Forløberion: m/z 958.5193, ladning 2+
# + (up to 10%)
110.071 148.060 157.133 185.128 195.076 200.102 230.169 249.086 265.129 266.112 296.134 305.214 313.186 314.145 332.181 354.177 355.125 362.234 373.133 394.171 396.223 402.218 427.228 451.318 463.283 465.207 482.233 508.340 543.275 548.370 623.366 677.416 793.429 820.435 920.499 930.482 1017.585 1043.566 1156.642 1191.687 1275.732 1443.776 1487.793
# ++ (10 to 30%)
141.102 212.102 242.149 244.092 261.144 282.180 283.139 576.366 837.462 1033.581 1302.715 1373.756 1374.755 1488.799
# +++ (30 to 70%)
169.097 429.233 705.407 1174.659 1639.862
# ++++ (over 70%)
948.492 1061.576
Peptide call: (tmtpro)-GTLEDQIIQANPALE [confident]
PTMs: a TMTpro tag on the N-terminus
Molecular formula: C77[13C]7H139N19[15N]2O29
Share of listed intensity explained: 82%
Cleavages seen: 14 of 14
Neutral mass: 1915.024 Da
Cleavage: one end was not made by the enzyme
Order not fixed by the main ion series: none
Labelled peaks: 148.060 y1 | 261.144 y2 | 332.181 y3 | 429.233 y4 | 543.275 y5 | 362.234 b1 | 463.283 b2 | 576.366 b3 | 705.407 b4 | 820.435 b5 | 948.492 b6 | 1061.576 b7 | 1174.659 b8 | 1302.715 b9 | 1373.756 b10 | 1487.793 b11 | 930.482 b6-H2O | 1043.566 b7-H2O | 1156.642 b8-H2O | 548.370 a3 | 677.416 a4 | 920.499 a6 | 1033.581 a7 | 141.102 int PA-CO | 157.133 int AL-CO | 169.097 int PA | 185.128 int AL | 200.102 int QA | 212.102 int NP | 242.149 int QI | 244.092 int DQ | 282.180 int PAL | 283.139 int ANP | 313.186 int IQA | 314.145 int QAN | 354.177 int ANPA | 355.125 int EDQ-H2O | 373.133 int EDQ | 396.223 int NPAL | 427.228 int IQAN | 305.214 cleaved tag | 1374.755 b10 isotope

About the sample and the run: Organism of origin: Mus musculus. Sample details: strain: C57BL/6J; genotype: wild type; mixed in run: ages 6, 15, 24 and 30 months. The proteins underwent trypsin digestion. Run on Orbitrap Fusion Lumos.